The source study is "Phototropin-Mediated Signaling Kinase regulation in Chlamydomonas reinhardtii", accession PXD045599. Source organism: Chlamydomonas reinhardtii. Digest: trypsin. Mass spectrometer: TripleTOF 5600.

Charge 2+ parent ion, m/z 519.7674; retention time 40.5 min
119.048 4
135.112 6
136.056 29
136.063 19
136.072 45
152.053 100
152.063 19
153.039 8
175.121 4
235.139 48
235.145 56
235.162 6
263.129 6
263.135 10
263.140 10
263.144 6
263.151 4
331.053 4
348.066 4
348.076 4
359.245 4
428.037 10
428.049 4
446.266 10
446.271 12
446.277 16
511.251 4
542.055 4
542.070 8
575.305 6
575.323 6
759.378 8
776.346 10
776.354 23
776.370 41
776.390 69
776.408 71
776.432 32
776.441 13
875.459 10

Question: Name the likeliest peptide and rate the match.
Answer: YVSNESAIR
Reliability: 0.99

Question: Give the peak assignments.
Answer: 175.121 is y1, 235.145 is a2, 263.140 is b2, 359.245 is y3, 446.271 is y4, 511.251 is prec-NH3 2+, 575.323 is y5, 759.378 is y7-NH3, 776.390 is y7, 875.459 is y8

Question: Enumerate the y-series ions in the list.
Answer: y1, y3, y4, y5, y7 and y8.

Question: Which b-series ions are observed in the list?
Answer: b2.